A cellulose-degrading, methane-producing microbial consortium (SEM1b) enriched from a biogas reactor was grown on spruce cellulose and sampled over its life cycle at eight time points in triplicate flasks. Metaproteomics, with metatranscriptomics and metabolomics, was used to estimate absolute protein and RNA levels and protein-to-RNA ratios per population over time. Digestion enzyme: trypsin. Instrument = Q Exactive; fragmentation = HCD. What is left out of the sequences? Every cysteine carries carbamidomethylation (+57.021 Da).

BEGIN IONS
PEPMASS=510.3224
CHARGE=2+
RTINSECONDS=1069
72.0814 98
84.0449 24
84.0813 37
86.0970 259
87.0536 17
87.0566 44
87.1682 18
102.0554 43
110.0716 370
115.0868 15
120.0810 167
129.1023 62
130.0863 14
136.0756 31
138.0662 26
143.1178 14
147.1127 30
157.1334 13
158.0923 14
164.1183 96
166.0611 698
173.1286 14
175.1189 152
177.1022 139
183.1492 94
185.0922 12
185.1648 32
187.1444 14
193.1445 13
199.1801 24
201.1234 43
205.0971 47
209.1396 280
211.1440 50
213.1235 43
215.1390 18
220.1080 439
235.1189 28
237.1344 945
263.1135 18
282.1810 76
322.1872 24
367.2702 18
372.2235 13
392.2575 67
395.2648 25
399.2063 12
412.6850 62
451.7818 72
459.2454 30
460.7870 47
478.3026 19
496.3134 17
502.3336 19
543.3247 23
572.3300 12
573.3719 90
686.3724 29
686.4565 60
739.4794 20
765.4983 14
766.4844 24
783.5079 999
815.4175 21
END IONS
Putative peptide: VHPLAITIR
Est. probability: 99%
Modified residues: none
Error: +1.5 ppm
Backbone bonds with an ion: 6 of 8
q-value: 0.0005
Protein match: Small ribosomal subunit protein eS1 (rps3ae, O27630)
Protein's organism: Methanothermobacter thermautotrophicus
Residues the ladder does not order: I6-I8
Marked peaks: 72.0814 = immonium V | 86.0970 = immonium L/I | 110.0716 = immonium H | 158.0923 = y(1)-NH3 | 175.1189 = y(1) | 183.1492 = PL-CO internal | 187.1444 = IT-CO internal | 209.1396 = a(2) | 211.1440 = PL internal | 215.1390 = IT internal | 235.1189 = HP internal | 237.1344 = b(2) | 282.1810 = PLA internal | 372.2235 = y(3)-NH3 | 392.2575 = y(7)++ | 395.2648 = PLAI internal | 451.7818 = y(8)-H2O++ | 460.7870 = y(8)++ | 496.3134 = PLAIT internal | 502.3336 = y(4) | 573.3719 = y(5) | 686.4565 = y(6) | 765.4983 = y(7)-H2O | 766.4844 = y(7)-NH3 | 783.5079 = y(7)